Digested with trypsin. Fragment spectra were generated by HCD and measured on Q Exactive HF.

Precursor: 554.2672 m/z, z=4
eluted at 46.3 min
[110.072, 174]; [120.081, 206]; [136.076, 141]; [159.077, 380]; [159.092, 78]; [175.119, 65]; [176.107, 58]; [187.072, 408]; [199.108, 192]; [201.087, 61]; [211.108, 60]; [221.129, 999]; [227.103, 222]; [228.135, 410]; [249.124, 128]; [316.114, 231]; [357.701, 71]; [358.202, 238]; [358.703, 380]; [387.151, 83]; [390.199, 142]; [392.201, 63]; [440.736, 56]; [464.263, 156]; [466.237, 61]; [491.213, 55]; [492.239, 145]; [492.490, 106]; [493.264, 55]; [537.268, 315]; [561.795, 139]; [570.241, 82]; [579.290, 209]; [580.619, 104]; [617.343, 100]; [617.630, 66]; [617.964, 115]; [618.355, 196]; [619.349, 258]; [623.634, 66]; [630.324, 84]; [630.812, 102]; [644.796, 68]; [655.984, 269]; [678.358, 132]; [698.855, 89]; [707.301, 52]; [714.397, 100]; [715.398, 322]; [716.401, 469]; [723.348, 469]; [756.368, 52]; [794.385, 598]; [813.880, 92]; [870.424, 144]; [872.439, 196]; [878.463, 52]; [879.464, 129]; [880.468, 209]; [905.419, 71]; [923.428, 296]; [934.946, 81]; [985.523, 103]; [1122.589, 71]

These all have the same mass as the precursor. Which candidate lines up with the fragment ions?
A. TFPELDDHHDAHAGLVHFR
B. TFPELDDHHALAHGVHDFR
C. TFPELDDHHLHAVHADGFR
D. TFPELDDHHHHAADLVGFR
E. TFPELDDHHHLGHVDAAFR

The peptide is TFPELDDHHHLGHVDAAFR (E).

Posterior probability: 0.99
Assigned peaks: 221.129 -> a2, 655.984 -> y17+++, 579.290 -> y5, 120.081 -> immonium F, 872.439 -> y8, 110.072 -> immonium H, 464.263 -> y4, 492.239 -> y17++++, 870.424 -> y15++, 561.795 -> y10++, 678.358 -> y6, 249.124 -> b2, 492.490 -> y17++++ M+1, 580.619 -> y15+++, 985.523 -> y9, 813.880 -> y14++, 698.855 -> y12++, 630.324 -> y11++, 570.241 -> int PELDD, 934.946 -> y16++, 1122.589 -> y10, 623.634 -> y16+++, 175.119 -> y1, 466.237 -> y12+++, 493.264 -> y9++, 756.368 -> y13++, 707.301 -> int PELDDH